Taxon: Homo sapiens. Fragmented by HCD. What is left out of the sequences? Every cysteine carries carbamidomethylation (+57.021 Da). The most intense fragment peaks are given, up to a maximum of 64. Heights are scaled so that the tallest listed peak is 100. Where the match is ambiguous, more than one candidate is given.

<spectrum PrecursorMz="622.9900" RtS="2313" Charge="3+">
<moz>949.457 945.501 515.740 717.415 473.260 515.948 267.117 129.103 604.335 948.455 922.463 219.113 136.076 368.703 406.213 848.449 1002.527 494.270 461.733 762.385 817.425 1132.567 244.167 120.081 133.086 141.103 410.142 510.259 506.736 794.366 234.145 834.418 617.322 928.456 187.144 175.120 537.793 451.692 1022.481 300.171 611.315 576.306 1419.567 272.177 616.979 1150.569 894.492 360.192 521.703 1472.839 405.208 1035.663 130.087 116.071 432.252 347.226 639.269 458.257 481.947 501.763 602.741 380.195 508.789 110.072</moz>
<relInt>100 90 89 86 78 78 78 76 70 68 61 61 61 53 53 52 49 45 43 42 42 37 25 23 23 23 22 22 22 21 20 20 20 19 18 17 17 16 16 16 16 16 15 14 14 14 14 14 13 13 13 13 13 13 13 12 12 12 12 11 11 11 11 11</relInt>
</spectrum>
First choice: KVEHLEEGPMIEQLSK 0.90
PTMs: none
Elemental formula: C81H135N21O27S
Calculated monoisotopic mass: 1865.9557 Da
Bond coverage: 9 of 15
From protein: Large ribosomal subunit protein mL42 (MRPL42, Q9Y6G3)
Protein positions: 99-114
Labelled peaks: y2+ = 234.15, y3+ = 347.23, y5+ = 604.34, y6+ = 717.42, y7+ = 848.45, y8+ = 945.50, y8++ = 473.26, y9+ = 1002.53, y9++ = 501.76, b4+ = 494.27, b6++ = 368.70, b8+ = 922.46, b8++ = 461.73, b9++ = 510.26, b10+ = 1150.57, b14++ = 817.43, y1-H2O+ = 129.10, y1-NH3+ = 130.09, y4-NH3+ = 458.26, b6-NH3++ = 360.19, b10-H2O+ = 1132.57, prec-H2O+++ = 616.98, prec-NH3+++ = 617.32, EHL internal = 380.20, immonium H = 110.07